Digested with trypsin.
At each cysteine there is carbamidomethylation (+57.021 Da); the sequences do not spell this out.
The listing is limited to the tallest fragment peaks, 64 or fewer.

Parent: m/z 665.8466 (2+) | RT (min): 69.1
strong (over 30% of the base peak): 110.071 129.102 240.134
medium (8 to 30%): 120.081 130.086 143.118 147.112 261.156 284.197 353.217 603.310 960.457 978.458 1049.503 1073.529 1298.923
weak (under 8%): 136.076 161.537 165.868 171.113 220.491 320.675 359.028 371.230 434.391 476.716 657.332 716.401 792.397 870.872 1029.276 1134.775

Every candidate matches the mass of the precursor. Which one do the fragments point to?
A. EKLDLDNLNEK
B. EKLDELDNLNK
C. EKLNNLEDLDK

Choice B (EKLDELDNLNK). How many b and y ions does each candidate match? 4 for A, 7 for B and 4 for C.

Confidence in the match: 0.99
Peak assignments: y1 (147.112), y2 (261.156), y5 (603.310), y6 (716.401), y8 (960.457), y9 (1073.529), b3 (371.230), y1-H2O (129.102), y1-NH3 (130.086), b2-H2O (240.134), b3-H2O (353.217), p-NH3^2 (657.332)